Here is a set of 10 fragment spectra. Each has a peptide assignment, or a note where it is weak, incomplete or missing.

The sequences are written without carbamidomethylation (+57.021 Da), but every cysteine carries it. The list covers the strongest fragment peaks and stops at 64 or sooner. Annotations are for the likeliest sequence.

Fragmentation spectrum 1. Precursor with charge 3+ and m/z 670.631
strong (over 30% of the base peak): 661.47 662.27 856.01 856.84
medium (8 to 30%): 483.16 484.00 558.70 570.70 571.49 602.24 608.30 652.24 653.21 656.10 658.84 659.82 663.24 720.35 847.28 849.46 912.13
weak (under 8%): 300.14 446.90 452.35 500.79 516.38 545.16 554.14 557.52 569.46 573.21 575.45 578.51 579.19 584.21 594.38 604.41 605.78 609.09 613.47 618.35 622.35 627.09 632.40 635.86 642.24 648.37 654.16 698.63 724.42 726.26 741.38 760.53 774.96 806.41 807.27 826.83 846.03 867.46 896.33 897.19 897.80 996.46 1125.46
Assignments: none made
Ranked matches: unidentified

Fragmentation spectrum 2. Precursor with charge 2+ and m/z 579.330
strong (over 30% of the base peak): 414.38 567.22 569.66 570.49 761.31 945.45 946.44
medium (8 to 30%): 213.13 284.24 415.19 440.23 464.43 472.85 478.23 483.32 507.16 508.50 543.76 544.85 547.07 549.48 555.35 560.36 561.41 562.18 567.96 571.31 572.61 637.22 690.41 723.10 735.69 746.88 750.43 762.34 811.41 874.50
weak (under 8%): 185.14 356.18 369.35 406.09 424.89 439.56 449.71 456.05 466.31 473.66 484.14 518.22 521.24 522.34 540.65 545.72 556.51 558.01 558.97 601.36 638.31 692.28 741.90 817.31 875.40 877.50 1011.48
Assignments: 761.31 y8, 874.50 y9 +I, 945.45 y10 +A, 213.13 b2 +VI, 284.24 b3 +A, 1011.48 b11, 356.18 y4-H2O, 466.31 b5-H2O, 185.14 a2, 369.35 a4, 570.49 p-H2O++, 762.34 y8 isotope, 875.40 y9 isotope, 946.44 y10 isotope
Ranked matches:
#1 VIAISDANGAVK (fair)

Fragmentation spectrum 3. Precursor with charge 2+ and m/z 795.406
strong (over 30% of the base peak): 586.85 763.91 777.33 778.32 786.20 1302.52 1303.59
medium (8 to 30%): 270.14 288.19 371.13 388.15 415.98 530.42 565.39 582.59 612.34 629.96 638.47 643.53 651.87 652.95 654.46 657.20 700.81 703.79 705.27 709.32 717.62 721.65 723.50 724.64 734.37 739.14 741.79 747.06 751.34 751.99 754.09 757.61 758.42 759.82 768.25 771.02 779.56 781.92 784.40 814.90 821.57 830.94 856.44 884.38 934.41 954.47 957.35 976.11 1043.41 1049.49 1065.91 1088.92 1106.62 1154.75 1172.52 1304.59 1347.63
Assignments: none made
Ranked matches: none found

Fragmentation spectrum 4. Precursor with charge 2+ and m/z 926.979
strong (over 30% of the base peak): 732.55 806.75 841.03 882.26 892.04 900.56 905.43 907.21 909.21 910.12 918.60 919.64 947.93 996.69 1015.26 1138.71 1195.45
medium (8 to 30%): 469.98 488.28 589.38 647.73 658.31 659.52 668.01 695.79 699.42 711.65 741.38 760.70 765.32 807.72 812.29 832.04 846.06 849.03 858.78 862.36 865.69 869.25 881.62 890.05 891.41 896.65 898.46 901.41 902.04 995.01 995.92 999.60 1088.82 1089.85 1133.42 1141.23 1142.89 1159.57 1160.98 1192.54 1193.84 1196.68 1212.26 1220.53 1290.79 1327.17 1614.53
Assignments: none made
Ranked matches: unknown

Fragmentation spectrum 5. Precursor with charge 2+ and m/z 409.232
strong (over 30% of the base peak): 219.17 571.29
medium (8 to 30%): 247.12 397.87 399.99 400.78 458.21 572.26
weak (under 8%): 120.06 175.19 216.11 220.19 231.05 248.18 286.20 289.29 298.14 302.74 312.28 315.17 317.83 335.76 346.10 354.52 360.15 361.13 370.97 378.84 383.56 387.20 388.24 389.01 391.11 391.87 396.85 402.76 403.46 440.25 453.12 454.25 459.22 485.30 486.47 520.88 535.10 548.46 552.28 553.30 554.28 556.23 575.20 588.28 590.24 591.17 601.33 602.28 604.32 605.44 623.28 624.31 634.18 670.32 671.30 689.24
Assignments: 458.21 y4, 571.29 y5 +L, 286.20 y5++, 670.32 y6 +V, 335.76 y6++, 247.12 b2 +FV, 360.15 b3 +L, 671.30 b6 +SSH, 553.30 y5-H2O, 219.17 a2, 399.99 p-H2O++, 361.13 b3 isotope, 459.22 y4 isotope, 572.26 y5 isotope
Ranked matches:
#1 FVLSSHK (fair)

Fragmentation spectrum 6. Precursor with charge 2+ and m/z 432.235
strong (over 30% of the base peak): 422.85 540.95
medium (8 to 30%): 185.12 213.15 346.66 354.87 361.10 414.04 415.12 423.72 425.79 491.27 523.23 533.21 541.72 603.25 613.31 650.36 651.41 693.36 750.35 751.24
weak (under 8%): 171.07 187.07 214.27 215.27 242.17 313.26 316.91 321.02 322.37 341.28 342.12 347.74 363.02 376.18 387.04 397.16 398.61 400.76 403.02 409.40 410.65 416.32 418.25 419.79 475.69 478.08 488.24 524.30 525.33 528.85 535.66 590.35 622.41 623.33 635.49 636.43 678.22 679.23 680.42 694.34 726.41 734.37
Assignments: 376.18 y3 +DNK, 523.23 y4 +F, 622.41 y5 +V, 693.36 y6 +A, 750.35 y7 +G, 171.07 b2 +IG, 242.17 b3 +A, 341.28 b4 +V, 488.24 b5 +F, 603.25 b6 +D, 422.85 p-H2O++, 524.30 y4 isotope, 694.34 y6 isotope, 751.24 y7 isotope
Ranked matches:
#1 IGAVFDNK (good)

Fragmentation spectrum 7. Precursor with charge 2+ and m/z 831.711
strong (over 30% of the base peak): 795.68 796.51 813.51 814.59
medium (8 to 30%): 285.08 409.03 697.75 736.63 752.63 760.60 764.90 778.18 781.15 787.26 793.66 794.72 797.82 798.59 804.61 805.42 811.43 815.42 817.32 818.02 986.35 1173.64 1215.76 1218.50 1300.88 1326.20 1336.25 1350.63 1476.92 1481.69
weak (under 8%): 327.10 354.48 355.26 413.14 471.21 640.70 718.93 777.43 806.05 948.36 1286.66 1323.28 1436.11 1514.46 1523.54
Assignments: none made
Ranked matches: unassigned

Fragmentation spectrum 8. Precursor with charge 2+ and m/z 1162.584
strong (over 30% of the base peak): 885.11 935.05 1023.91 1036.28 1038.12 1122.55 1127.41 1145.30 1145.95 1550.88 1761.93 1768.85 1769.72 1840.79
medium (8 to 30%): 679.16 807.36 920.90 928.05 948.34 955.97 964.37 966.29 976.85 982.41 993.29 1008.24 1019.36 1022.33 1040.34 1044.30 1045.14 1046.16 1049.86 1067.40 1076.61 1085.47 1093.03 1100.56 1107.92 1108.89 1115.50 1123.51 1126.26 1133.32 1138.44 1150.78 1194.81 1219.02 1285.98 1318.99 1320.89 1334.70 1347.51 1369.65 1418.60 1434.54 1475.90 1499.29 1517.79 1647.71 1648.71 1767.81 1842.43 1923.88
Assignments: none made
Ranked matches: not identified

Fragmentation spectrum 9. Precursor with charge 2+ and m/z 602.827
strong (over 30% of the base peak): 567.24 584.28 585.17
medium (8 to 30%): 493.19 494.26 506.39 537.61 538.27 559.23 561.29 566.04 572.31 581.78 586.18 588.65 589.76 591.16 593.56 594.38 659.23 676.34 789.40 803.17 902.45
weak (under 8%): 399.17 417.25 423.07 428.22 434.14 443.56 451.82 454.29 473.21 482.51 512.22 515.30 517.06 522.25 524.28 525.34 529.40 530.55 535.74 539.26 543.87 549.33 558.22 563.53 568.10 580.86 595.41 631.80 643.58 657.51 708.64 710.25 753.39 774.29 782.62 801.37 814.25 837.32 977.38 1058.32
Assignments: none made
Ranked matches: none found

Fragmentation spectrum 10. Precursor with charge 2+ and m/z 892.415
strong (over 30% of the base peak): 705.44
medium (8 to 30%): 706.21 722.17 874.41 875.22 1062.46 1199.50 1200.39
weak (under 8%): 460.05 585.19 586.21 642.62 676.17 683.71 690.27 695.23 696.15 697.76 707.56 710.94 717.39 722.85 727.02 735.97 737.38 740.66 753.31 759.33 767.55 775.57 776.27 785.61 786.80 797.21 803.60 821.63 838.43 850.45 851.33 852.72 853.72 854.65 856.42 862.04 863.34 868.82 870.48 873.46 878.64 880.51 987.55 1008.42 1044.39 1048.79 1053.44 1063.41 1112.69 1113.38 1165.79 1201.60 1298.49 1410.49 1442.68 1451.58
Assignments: 722.17 y5, 851.33 y6 +E, 1199.50 y9 +SCT, 1298.49 y10 +V, 1442.68 y12 +SG, 585.19 b6, 1062.46 b10, 1451.58 b13 +PYE, 705.44 y5-NH3, 1044.39 b10-H2O, 1063.41 b10 isotope, 1200.39 y9 isotope
Ranked matches:
#1 DLISGVSCTEPYEWK (good)

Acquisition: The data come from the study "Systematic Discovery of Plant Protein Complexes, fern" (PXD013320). The biological source of the sample is Ceratopteris richardii. Proteolysis was carried out with trypsin. Which instrument? Orbitrap Fusion. Low-resolution MS/MS; allow 0.5 m/z on fragment masses.